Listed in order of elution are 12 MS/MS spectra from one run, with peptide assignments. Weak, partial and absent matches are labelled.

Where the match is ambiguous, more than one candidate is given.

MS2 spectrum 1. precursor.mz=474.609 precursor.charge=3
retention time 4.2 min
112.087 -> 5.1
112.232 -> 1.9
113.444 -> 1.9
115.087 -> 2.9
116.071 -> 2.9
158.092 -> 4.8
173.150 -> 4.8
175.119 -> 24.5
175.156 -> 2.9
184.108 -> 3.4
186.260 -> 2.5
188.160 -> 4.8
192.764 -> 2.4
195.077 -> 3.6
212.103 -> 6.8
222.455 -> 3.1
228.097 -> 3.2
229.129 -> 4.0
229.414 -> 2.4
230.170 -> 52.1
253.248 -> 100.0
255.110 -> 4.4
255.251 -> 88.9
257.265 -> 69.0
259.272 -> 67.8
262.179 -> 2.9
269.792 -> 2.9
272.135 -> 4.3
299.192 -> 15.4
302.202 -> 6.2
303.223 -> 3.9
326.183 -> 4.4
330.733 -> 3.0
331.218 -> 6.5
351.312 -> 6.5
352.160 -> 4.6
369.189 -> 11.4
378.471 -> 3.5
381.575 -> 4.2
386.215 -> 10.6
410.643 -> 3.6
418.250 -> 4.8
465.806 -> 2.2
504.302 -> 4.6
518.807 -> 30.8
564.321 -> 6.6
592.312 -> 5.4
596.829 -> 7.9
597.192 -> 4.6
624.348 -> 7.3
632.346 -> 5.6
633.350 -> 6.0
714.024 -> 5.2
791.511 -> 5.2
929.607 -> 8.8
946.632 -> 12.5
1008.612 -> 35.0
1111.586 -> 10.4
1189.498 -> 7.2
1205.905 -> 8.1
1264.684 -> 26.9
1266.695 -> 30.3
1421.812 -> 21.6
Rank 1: (tmt)-TSSSSK(tmt)PNR - 0.70; or something else - 0.30
Annotation:
* 112.087 = Imm-R-NH3
* 158.092 = y1-NH3
* 175.119 = y1
* 230.170 = tag ion
* 272.135 = y2-NH3
* 303.223 = a1
* 331.218 = b1
* 369.189 = y3-NH3
* 386.215 = y3
* 418.250 = b2
* 518.807 = b6^2+
* 564.321 = a4
* 592.312 = b4
* 624.348 = b8^2+
* 1421.812 = precursor

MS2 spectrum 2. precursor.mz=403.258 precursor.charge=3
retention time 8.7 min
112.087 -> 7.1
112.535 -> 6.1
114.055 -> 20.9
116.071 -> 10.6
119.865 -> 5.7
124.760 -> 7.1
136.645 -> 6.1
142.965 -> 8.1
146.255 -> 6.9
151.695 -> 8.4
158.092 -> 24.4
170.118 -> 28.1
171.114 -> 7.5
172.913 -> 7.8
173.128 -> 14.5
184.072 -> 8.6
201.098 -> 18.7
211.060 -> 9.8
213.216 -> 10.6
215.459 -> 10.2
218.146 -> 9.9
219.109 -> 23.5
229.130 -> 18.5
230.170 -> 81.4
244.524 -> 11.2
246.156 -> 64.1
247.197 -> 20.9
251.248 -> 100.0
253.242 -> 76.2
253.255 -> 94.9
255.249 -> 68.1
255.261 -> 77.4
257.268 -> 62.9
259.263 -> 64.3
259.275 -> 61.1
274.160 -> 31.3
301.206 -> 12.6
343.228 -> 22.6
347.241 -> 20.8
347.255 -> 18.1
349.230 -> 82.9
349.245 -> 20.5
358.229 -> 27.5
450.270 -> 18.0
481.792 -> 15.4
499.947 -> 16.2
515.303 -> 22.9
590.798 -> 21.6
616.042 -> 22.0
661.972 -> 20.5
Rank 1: unidentified

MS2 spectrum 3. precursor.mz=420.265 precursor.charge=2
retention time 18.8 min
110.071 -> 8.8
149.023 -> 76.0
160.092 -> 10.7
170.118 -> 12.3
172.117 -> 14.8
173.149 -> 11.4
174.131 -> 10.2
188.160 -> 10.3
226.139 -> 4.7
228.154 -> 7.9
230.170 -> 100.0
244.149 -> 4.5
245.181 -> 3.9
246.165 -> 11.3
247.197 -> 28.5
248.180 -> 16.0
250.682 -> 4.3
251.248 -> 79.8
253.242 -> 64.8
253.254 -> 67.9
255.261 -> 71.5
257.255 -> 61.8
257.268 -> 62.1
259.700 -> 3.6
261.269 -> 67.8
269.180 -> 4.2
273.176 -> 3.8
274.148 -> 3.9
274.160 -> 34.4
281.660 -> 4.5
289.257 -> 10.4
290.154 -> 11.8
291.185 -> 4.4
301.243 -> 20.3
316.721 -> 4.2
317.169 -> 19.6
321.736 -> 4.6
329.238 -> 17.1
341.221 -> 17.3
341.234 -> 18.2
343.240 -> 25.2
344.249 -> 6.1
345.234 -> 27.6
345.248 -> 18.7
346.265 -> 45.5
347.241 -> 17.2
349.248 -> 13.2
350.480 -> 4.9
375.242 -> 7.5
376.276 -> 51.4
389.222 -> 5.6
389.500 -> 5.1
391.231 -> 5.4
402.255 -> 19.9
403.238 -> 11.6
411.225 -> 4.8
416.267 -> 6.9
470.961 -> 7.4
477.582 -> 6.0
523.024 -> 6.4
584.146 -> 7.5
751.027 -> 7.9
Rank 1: no reliable match

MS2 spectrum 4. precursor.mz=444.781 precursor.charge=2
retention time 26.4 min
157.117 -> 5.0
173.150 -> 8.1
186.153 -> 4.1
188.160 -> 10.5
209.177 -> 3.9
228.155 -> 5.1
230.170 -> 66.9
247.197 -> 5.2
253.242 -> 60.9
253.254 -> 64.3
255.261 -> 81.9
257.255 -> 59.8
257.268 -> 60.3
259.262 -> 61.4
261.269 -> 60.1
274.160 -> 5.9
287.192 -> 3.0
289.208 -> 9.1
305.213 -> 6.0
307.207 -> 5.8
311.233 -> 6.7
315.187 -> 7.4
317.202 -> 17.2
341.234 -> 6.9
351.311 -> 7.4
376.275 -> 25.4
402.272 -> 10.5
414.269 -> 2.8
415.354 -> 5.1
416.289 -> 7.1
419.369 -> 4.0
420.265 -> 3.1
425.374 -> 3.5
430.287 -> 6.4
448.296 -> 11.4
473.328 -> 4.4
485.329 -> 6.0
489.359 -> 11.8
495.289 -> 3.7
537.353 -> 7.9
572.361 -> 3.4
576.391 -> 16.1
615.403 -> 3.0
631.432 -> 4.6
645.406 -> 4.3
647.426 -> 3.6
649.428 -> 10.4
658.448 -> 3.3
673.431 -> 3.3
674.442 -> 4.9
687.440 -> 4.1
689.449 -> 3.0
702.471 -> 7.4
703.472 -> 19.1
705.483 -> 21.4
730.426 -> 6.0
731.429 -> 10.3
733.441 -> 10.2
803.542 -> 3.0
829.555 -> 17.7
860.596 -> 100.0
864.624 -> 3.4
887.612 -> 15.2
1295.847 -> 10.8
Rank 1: no reliable match

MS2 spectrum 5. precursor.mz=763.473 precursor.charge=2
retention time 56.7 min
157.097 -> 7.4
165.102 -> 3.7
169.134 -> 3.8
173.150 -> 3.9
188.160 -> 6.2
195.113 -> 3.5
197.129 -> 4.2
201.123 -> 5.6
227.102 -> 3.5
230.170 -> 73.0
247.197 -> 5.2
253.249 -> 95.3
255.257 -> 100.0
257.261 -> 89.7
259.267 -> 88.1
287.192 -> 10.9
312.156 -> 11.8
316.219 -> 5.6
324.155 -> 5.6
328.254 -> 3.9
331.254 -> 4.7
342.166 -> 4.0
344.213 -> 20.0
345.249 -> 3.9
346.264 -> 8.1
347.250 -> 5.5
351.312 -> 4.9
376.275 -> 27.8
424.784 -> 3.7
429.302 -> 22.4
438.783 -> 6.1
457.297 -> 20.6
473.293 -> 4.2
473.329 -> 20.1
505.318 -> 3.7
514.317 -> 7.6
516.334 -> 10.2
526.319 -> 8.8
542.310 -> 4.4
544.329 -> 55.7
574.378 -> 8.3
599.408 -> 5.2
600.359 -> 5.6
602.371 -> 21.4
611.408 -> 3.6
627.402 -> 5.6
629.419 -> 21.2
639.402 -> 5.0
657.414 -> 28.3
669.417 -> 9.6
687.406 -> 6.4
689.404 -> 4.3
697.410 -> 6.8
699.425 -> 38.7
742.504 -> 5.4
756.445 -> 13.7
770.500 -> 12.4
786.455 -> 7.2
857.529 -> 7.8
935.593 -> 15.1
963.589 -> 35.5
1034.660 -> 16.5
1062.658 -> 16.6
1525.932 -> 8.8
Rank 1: not identified

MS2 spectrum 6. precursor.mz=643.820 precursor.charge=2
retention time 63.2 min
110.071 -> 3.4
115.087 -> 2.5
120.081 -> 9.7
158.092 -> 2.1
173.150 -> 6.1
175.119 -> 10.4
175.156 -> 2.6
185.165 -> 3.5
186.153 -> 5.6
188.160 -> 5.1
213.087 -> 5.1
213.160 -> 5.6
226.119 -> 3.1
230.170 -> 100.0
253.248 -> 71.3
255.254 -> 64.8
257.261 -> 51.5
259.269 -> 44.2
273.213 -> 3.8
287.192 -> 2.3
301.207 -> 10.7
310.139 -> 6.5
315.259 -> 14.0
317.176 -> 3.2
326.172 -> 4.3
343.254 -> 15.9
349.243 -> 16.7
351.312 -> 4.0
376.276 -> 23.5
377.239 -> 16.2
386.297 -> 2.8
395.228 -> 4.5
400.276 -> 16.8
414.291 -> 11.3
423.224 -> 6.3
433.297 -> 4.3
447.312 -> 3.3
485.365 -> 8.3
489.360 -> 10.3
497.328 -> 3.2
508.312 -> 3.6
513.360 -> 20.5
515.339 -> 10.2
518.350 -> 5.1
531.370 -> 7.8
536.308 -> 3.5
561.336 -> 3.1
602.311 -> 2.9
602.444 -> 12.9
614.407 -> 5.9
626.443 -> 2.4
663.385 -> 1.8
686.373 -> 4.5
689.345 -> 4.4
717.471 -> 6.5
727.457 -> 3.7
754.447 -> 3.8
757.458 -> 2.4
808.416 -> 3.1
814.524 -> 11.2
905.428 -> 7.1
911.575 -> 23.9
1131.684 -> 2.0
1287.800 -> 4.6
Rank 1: (tmt)-GWESFFER - 0.35; or something else - 0.65
Annotation:
* 120.081 = Imm-F
* 158.092 = y1-NH3
* 175.119 = y1
* 230.170 = tag ion
* 287.192 = b1
* 602.311 = b3
* 689.345 = b4

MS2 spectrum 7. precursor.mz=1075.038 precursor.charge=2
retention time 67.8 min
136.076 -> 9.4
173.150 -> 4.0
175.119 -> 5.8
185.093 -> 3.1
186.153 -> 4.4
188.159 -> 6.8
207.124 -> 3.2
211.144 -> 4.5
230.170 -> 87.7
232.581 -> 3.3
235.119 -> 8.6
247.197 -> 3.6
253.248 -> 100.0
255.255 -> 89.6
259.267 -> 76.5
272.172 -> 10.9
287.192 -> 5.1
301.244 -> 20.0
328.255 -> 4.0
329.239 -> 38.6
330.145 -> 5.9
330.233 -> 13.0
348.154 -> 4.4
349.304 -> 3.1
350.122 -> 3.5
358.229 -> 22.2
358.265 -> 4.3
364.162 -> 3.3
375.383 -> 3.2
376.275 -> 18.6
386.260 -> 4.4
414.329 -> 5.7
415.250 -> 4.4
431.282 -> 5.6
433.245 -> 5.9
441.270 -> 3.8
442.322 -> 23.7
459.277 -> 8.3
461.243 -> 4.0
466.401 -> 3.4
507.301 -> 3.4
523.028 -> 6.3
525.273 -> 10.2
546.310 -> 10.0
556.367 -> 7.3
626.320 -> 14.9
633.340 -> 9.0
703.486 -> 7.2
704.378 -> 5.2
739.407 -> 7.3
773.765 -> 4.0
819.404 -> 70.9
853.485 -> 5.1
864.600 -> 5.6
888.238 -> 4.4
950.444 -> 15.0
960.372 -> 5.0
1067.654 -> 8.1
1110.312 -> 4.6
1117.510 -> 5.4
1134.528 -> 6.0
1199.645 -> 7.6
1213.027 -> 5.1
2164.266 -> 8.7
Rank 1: [+229.1629]-QTSSADMPSYLITC[+45.9877]K[+229.1629] - 0.90
Annotation:
* 136.076 = Imm-Y
* 230.170 = tag ion
* 330.145 = int(PSY-H2O)
* 330.233 = a1
* 348.154 = int(PSY)
* 358.229 = b1
* 358.265 = y1-H2O
* 376.275 = y1
* 431.282 = a2
* 441.270 = b2-H2O
* 459.277 = b2
* 461.243 = int(PSYL)
* 525.273 = y2
* 546.310 = b3
* 626.320 = y3
* 633.340 = b4
* 704.378 = b5
* 739.407 = y4
* 819.404 = b6
* 950.444 = b7
* 1117.510 = b9-NH3
* 1134.528 = b9
* 1199.645 = y8

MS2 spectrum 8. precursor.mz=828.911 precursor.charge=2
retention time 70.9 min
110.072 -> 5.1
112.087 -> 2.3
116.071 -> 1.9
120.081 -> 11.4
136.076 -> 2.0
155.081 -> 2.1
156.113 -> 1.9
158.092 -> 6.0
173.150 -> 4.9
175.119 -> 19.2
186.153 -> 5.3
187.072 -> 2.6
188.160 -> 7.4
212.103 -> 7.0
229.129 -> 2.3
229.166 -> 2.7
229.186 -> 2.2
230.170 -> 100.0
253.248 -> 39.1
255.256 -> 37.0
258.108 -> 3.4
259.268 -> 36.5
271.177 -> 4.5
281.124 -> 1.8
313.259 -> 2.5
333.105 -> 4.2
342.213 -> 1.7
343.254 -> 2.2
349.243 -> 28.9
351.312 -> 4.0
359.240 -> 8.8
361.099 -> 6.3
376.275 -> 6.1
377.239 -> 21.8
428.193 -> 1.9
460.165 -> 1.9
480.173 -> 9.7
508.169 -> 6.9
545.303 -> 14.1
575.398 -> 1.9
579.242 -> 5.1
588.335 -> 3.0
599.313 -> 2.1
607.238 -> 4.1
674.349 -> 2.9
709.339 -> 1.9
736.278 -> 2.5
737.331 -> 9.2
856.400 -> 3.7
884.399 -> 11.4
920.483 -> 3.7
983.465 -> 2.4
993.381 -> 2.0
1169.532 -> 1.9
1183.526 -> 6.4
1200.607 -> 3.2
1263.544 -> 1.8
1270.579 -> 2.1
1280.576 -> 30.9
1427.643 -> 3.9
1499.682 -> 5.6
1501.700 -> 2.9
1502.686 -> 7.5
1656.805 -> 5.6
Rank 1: [+229.1629]-FPGGC[+45.9877]FVEGEALR - 0.90
Annotation:
* 112.087 = Imm-R-NH3
* 120.081 = Imm-F
* 158.092 = y1-NH3
* 175.119 = y1
* 212.103 = int(PGG)
* 230.170 = tag ion
* 258.108 = int(GEA)
* 271.177 = y2-NH3
* 342.213 = y3-NH3
* 349.243 = a1
* 359.240 = y3
* 361.099 = int(PGGC[+45.9877])
* 377.239 = b1
* 508.169 = int(PGGC[+45.9877]F)
* 545.303 = y5
* 588.335 = b4
* 607.238 = int(PGGC[+45.9877]FV)
* 674.349 = y6
* 709.339 = a5
* 737.331 = b5
* 856.400 = a6
* 884.399 = b6
* 920.483 = y8
* 983.465 = b7
* 1169.532 = b9
* 1183.526 = y11
* 1263.544 = y12-NH3
* 1280.576 = y12
* 1656.805 = precursor

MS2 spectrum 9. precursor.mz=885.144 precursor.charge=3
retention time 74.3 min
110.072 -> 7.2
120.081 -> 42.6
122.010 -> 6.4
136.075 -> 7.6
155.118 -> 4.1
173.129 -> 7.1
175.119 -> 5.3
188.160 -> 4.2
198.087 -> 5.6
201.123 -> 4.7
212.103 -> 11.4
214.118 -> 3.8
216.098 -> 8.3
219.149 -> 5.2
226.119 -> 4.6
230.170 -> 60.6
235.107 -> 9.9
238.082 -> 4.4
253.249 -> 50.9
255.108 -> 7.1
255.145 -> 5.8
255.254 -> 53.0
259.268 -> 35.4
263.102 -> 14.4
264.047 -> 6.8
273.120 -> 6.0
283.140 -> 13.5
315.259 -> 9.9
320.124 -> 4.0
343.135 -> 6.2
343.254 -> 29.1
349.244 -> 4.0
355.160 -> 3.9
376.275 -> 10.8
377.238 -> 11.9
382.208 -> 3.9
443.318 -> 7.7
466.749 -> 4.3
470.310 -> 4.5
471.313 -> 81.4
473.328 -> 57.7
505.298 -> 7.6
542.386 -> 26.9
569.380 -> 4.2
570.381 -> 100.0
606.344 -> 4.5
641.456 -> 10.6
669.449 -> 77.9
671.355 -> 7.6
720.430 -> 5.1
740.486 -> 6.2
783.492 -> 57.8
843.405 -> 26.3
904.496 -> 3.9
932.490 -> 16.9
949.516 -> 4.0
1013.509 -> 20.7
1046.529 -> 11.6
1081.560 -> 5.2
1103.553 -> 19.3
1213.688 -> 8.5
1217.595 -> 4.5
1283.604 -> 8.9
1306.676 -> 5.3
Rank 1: [+229.1629]-GPTADGDLGVC[+45.9877]ISAPGGAVAPVPK[+229.1629] - 0.70; or something else - 0.30
Annotation:
* 230.170 = tag ion
* 376.275 = y1
* 473.328 = y2
* 669.449 = y4
* 671.355 = b5
* 740.486 = y5
* 843.405 = b7
* 1013.509 = b9

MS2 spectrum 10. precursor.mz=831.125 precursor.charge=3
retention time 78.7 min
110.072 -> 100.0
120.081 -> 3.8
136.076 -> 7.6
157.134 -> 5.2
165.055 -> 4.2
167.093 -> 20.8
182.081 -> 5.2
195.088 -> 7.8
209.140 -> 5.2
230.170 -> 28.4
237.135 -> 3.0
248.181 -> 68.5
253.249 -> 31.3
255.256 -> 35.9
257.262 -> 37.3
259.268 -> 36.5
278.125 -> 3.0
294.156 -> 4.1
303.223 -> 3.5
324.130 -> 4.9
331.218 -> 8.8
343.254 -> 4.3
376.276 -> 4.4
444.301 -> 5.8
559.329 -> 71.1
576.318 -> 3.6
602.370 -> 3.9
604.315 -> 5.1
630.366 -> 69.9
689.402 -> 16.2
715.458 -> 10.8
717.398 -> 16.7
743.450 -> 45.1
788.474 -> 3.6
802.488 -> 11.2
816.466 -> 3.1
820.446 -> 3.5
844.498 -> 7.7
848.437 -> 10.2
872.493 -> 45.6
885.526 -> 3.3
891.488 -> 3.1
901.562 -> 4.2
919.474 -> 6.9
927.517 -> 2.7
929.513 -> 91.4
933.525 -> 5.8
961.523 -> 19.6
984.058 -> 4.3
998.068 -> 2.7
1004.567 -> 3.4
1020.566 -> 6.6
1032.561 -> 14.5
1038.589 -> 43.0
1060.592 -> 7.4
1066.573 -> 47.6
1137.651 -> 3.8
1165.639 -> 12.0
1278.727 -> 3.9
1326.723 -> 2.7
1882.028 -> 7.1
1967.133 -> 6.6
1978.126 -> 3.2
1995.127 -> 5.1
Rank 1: unassigned

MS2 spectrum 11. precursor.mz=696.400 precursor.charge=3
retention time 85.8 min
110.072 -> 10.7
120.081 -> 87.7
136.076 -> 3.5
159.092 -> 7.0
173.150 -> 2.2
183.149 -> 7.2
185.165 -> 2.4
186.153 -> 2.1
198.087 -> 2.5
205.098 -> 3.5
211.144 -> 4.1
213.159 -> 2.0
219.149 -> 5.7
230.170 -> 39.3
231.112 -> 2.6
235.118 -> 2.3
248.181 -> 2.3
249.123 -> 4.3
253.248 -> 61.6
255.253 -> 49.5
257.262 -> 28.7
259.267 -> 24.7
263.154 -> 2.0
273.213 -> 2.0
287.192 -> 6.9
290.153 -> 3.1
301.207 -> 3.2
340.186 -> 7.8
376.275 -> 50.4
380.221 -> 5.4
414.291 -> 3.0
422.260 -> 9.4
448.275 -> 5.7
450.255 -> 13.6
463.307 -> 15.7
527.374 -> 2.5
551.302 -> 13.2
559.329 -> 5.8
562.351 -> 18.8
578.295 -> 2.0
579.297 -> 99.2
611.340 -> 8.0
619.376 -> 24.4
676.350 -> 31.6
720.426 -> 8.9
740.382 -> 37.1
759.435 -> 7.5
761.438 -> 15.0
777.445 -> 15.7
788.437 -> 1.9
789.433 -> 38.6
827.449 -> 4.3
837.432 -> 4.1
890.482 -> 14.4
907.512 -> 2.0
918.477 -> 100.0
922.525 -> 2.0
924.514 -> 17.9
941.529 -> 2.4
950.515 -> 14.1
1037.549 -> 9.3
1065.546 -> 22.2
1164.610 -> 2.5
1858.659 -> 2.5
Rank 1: (tmt)-AFYEPILVTDFVSK(tmt) - 0.95
Annotation:
* 120.081 = Imm-F
* 136.076 = Imm-Y
* 230.170 = tag ion
* 273.213 = a1
* 301.207 = b1
* 340.186 = int(EPI)
* 376.275 = y1
* 448.275 = b2
* 463.307 = y2
* 611.340 = b3
* 740.382 = b4
* 837.432 = b5
* 907.512 = y6-H2O
* 922.525 = a6
* 950.515 = b6

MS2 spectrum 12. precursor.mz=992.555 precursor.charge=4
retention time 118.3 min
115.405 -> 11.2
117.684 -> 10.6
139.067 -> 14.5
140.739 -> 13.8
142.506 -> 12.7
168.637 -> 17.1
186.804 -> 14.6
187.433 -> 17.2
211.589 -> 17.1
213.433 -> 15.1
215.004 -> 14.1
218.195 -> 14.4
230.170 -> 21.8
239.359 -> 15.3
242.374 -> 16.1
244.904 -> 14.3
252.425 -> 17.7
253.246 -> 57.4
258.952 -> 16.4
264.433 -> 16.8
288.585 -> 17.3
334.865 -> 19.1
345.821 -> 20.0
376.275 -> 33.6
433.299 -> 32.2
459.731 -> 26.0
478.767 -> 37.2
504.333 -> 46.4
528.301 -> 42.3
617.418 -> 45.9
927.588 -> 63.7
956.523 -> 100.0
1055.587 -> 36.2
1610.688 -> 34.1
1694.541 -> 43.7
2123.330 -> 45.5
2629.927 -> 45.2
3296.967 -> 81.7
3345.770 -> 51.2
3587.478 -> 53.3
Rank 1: [+229.1629]-AALENLDVILLC[+45.9877]IDEIIDGGILLETDPNVIAGK[+229.1629] - 0.60; or something else - 0.40
Annotation:
* 230.170 = tag ion
* 376.275 = y1
* 433.299 = y2
* 504.333 = y3
* 617.418 = y4
* 927.588 = y7
* 956.523 = b7
* 1055.587 = b8

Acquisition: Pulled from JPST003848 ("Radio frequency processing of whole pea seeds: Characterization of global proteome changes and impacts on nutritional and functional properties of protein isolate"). organism=Lathyrus oleraceus subsp. oleraceus. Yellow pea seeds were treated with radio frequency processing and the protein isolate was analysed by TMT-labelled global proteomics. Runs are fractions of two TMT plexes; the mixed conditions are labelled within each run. Experimental condition: material: seed protein isolate. The peptides come from proteins digested with trypsin. Note that the instrument was Q Exactive.